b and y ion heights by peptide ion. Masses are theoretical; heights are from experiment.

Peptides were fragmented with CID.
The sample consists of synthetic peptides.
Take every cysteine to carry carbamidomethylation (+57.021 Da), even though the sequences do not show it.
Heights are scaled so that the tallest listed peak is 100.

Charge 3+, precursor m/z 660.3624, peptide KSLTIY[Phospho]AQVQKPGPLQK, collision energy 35
639.382 100% = y6
825.934 60% = y14^2
882.476 55% = y15^2
925.992 48% = y16^2
767.477 23% = y7
775.411 23% = y13^2
916.987 19% = b16^2
718.869 17% = y12^2
543.350 14% = b5
493.241 13% = b8^2
497.806 13% = y9^2
985.475 12% = b8
1212.602 12% = b10
895.536 11% = y8
542.330 10% = y5
597.354 10% = y11^2
994.604 9% = y9
1084.544 9% = b9
384.242 8% = y7^2
561.835 7% = y10^2
485.308 6% = y4
786.380 6% = b6
852.958 6% = b15^2
857.417 6% = b7
329.218 5% = b3
448.272 5% = y8^2
606.805 5% = b10^2
216.134 4% = b2
393.694 4% = b6^2
429.212 4% = b7^2
430.266 4% = b4
1122.663 4% = y10
747.889 3% = b13^2
796.416 3% = b14^2
1193.700 3% = y11
275.171 2% = y2
320.195 2% = y6^2
388.255 1% = y3

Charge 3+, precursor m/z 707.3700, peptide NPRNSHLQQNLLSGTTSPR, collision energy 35
651.837 100% = b11^2
818.437 93% = y8
595.295 65% = b10^2
819.422 49% = b7
618.321 47% = y6
474.244 34% = b8^2
751.895 34% = b13^2
410.215 25% = b7^2
538.273 23% = b9^2
931.521 21% = y9
1045.564 21% = y10
1173.622 17% = y11
947.481 13% = b8
460.251 12% = y4
353.673 11% = b6^2
569.279 11% = b5
561.299 10% = y5
587.315 8% = y11^2
651.344 8% = y12^2
780.406 8% = b14^2
830.929 8% = b15^2
881.453 8% = b16^2
776.416 7% = y14^2
924.969 7% = b17^2
1301.681 6% = y12
272.172 5% = y2
482.247 5% = b4
523.285 5% = y10^2
359.204 4% = y3
466.264 4% = y9^2
876.953 4% = y16^2
1075.539 3% = b9
368.204 2% = b3
705.353 2% = y7
973.496 2% = b18^2
1302.666 2% = b11
1414.765 2% = y13
230.629 1% = y4^2
706.338 1% = b6
955.004 1% = y17^2

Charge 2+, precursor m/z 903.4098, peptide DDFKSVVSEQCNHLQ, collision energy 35
830.375 100% = b14^2
788.383 50% = y13^2
1015.426 36% = y8
1114.495 25% = y9
773.833 19% = b13^2
1300.595 18% = y11
791.393 11% = b7
692.325 10% = b6
714.849 10% = y12^2
845.896 10% = y14^2
799.352 8% = y6
1213.563 8% = y10
928.394 7% = y7
671.293 4% = y5
1007.468 4% = b9
593.257 3% = b5
378.130 2% = b3
506.225 2% = b4
557.751 2% = y9^2
648.282 2% = b11^2
878.425 2% = b8
1135.527 2% = b10
1546.659 2% = b13
511.262 1% = y4

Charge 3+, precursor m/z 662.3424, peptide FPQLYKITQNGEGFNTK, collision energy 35
870.949 100% = y15^2
806.920 80% = y14^2
750.378 76% = y13^2
752.357 37% = y7
645.846 34% = b11^2
566.293 31% = y5
866.400 25% = y8
919.476 20% = y16^2
486.271 17% = b4
617.335 12% = b10^2
649.334 12% = b5
695.336 12% = y6
548.257 10% = y10^2
245.128 8% = b2
560.313 8% = b9^2
1095.506 7% = y10
362.203 5% = y3
373.187 5% = b3
710.367 5% = b12^2
869.433 5% = b15^2
890.513 5% = b7
991.561 5% = b8
994.459 5% = y9
1119.620 5% = b9
248.160 3% = y2
433.704 3% = y8^2
445.760 3% = b7^2
496.284 3% = b8^2
497.733 3% = y9^2
509.272 3% = y4
604.799 3% = y11^2
668.846 3% = y12^2
777.429 3% = b6
1208.591 3% = y11

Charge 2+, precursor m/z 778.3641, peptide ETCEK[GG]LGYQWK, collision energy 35
681.336 100% = y5
794.420 50% = y6
663.319 39% = y9^2
624.314 21% = y4
333.192 19% = y2
1036.557 19% = y7
461.251 18% = y3
875.393 15% = b6
713.843 12% = y10^2
1095.478 10% = b8
1165.600 9% = y8
1223.536 9% = b9
762.309 8% = b5
1409.615 8% = b10
932.414 5% = b7
705.311 3% = b10^2
518.782 2% = y7^2
520.171 2% = b4
1325.631 2% = y9
391.128 1% = b3
583.304 1% = y8^2